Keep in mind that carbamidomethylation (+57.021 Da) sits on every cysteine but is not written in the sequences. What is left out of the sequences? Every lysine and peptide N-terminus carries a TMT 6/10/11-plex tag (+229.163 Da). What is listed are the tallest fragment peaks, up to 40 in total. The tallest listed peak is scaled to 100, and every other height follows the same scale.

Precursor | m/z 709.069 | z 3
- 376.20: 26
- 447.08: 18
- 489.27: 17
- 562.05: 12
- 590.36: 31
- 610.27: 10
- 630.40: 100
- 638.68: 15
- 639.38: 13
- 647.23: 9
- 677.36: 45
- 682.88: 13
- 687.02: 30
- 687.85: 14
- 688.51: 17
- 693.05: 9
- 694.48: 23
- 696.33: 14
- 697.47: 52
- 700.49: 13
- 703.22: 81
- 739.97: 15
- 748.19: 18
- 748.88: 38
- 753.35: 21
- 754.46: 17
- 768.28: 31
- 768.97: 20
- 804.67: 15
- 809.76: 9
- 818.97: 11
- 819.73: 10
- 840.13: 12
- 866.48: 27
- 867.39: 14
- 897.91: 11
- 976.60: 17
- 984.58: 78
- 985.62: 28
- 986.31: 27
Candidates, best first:
  TALDRESQELYTLK (confidence 0.99)
PTMs: only the fixed ones | Elemental formula: C88[13C]8H159N21[15N]2O30 | Calculated mass: 2124.1832 Da | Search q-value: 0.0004 | Observed mass: 2124.185 Da
Interpreted peaks: 376.20 [y1] | 489.27 [y2] | 590.36 [y3] | 630.40 [b9++ or b4] | 687.02 [b10++] | 703.22 [precursor-H2O+++] | 748.88 [y10++] | 753.35 [y4] | 768.28 [b11++] | 818.97 [b12++] | 866.48 [y5] | 867.39 [y5 13C] | 897.91 [y13++]

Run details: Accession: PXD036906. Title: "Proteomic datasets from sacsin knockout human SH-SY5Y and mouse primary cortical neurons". Derived from Mus musculus. The digest was prepared with trypsin. Fragment ions were generated by CID. Fragment m/z values are accurate only to about 0.5.